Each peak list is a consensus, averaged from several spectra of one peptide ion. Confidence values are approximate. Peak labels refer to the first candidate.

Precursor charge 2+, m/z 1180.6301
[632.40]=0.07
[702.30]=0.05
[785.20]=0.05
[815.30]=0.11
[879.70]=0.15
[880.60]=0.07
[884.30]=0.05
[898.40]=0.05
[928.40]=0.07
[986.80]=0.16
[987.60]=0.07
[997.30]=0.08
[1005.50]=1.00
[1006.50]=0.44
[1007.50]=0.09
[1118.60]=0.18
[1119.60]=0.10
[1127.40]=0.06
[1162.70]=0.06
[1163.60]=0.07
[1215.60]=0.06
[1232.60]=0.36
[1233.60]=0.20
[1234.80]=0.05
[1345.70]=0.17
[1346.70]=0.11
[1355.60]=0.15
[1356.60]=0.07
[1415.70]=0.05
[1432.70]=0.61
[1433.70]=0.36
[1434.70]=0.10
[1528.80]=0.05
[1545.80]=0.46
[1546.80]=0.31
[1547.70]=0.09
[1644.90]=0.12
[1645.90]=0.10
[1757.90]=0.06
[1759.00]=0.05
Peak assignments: 632.40 = y5; 815.30 = b7; 879.70 = y15^2; 928.40 = b8; 986.80 = y17^2; 1005.50 = y8; 1006.50 = y8+i; 1118.60 = y9; 1119.60 = y9+i; 1215.60 = y10-NH3; 1232.60 = y10; 1233.60 = y10+i; 1345.70 = y11; 1346.70 = y11+i; 1355.60 = b12; 1356.60 = b12+i; 1415.70 = y12-NH3; 1432.70 = y12; 1433.70 = y12+i; 1528.80 = y13-NH3; 1545.80 = y13; 1546.80 = y13+i; 1644.90 = y14; 1645.90 = y14+i; 1757.90 = y15; 1759.00 = y15+i
ID: IC(cam)DVDLVISLNIPFETLKDR
Posterior probability: 99%
PTMs: carbamidomethylation on C2
Formula: C105H174N26O33S
Theoretical neutral mass: 2359.2457 Da
Backbone bonds with an ion: 10 of 19
Organism: Rattus norvegicus

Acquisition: Sample organism: Rattus norvegicus. The experiment used CID for fragmentation. MS2 resolution: low (0.5 m/z tolerance).